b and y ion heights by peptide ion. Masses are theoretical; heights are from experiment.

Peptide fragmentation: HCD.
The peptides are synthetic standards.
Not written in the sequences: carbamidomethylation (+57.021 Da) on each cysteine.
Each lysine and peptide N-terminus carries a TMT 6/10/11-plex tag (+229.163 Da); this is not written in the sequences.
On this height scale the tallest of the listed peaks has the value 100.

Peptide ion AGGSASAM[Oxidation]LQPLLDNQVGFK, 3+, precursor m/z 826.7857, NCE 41
(580.37, 100) "y3"
(731.39, 93) "b7"
(376.28, 63) "y1"
(878.42, 60) "b8"
(679.43, 46) "y4"
(660.35, 42) "b6"
(573.32, 26) "b5"
(523.34, 22) "y2"
(1036.56, 17) "y7"
(1119.57, 17) "b10"
(921.54, 16) "y6"
(502.28, 15) "b4"
(1359.78, 14) "y10"
(991.51, 11) "b9"
(1149.65, 9) "y8"
(301.21, 6) "b1"
(415.25, 4) "b3"
(807.49, 4) "y5"
(120.08, 2) "F immonium"

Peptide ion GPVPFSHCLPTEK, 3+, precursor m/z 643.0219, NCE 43
(483.31, 100) "b3"
(703.42, 96) "y4"
(814.47, 62) "b6"
(727.43, 37) "b5"
(376.28, 35) "y1"
(606.37, 22) "y3"
(505.32, 21) "y2"
(816.50, 17) "y5"
(287.19, 13) "b1"
(476.27, 9) "b7^2+"
(384.24, 7) "b2"
(556.28, 7) "b8^2+"
(976.53, 6) "y6"
(352.21, 4) "y4^2+"
(951.52, 3) "b7"
(580.37, 2) "b4"

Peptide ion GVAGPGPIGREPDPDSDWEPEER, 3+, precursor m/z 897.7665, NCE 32
(716.89, 100) "b13^2+"
(1259.52, 31) "y10"
(923.96, 20) "b17^2+"
(822.93, 17) "b15^2+"
(845.38, 17) "y6"
(530.26, 14) "y4"
(1081.52, 12) "b19^2+"
(1047.44, 11) "y8"
(304.16, 10) "y2"
(175.12, 7) "y1"
(610.85, 7) "b11^2+"
(668.39, 6) "b6"
(386.26, 5) "b2"
(457.30, 5) "b3"
(546.33, 5) "b10^2+"
(514.32, 4) "b4"
(1194.57, 4) "b21^2+"
(878.53, 3) "b8"
(1017.00, 3) "b18^2+"
(1153.52, 3) "y21^2+"
(287.19, 2) "b1"
(1089.49, 2) "y19^2+"
(1118.00, 2) "y20^2+"
(1259.09, 2) "b22^2+"
(1471.60, 2) "y12"
(1432.77, 1) "b13"

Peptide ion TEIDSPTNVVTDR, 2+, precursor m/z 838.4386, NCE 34
(175.12, 100) "y1"
(688.37, 94) "b4"
(988.51, 65) "y9"
(460.26, 49) "b2"
(775.40, 29) "b5"
(331.22, 24) "b1"
(573.34, 18) "b3"
(901.47, 15) "y8"
(1103.53, 14) "y10"
(1501.76, 13) "b12"
(1087.55, 12) "b8"
(1216.62, 11) "y11"
(1186.62, 9) "b9"
(1345.66, 9) "y12"
(391.19, 7) "y3"
(490.26, 6) "y4"
(290.15, 5) "y2"
(973.50, 5) "b7"
(1285.68, 5) "b10"
(589.33, 4) "y5"
(703.37, 3) "y6"
(804.42, 2) "y7"

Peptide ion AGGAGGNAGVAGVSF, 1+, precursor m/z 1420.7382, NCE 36
(842.43, 100) "b9"
(714.37, 82) "b7"
(785.41, 48) "b8"
(941.50, 44) "b10"
(486.29, 34) "b4"
(301.21, 33) "b1"
(415.25, 33) "b3"
(1069.56, 29) "b12"
(543.31, 26) "b5"
(1012.54, 25) "b11"
(600.33, 24) "b6"
(358.23, 20) "b2"
(1168.63, 7) "b13"
(253.12, 5) "y2"
(1255.66, 2) "b14"

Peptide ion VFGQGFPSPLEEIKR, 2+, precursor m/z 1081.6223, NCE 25
(865.48, 100) "b6"
(1297.77, 100) "y9"
(329.24, 53) "b1"
(917.51, 40) "y14^2+"
(1049.56, 39) "b8"
(661.39, 31) "b4"
(175.12, 30) "y1"
(774.50, 27) "y4"
(994.57, 27) "b14^2+"
(645.46, 25) "y3"
(1113.68, 25) "y7"
(1501.86, 25) "y11"
(476.31, 19) "b2"
(718.41, 19) "b5"
(1517.78, 14) "b12"
(1444.84, 13) "y10"
(533.33, 12) "b3"
(1686.94, 12) "y13"
(532.38, 11) "y2"
(1988.13, 10) "b14"
(649.39, 9) "y9^2+"
(751.43, 8) "y11^2+"
(843.97, 8) "y13^2+"
(903.55, 8) "y5"
(1259.70, 6) "b10"
(1629.92, 6) "y12"

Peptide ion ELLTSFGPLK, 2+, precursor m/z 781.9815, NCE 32
(643.43, 100) "y4"
(978.58, 100) "y7"
(585.38, 89) "b3"
(472.30, 77) "b2"
(773.46, 77) "b5"
(359.21, 69) "b1"
(877.53, 64) "y6"
(376.28, 60) "y1"
(586.41, 58) "y3"
(686.43, 54) "b4"
(977.55, 48) "b7"
(790.50, 47) "y5"
(1091.67, 46) "y8"
(1204.75, 36) "y9"
(920.53, 34) "b6"
(1187.69, 23) "b9"
(1074.60, 4) "b8"
(489.36, 2) "y2"

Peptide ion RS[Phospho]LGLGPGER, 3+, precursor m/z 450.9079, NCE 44
(175.12, 100) "y1"
(193.64, 86) "b1^2+"
(515.26, 81) "y5"
(361.18, 49) "y3"
(458.24, 45) "y4"
(229.62, 38) "y4^2+"
(277.14, 37) "b2^2+"
(362.19, 24) "b4^2+"
(685.36, 18) "y7"
(628.34, 13) "y6"
(386.27, 12) "b1"
(447.24, 11) "b6^2+"
(798.45, 8) "y8"
(304.16, 6) "y2"
(258.13, 5) "y5^2+"
(333.68, 3) "b3^2+"
(418.73, 3) "b5^2+"
(181.10, 1) "y3^2+"

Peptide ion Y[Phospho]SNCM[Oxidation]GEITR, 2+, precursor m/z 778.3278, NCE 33
(175.12, 100) "y1"
(389.25, 56) "y3"
(473.20, 36) "b1"
(1167.40, 29) "b7"
(575.31, 27) "y5"
(674.27, 24) "b3"
(834.31, 24) "b4"
(276.17, 23) "y2"
(1083.46, 14) "y9"
(722.35, 11) "y6"
(1280.49, 10) "b8"
(518.29, 9) "y4"
(882.38, 9) "y7"
(560.23, 8) "b2"
(981.34, 8) "b5"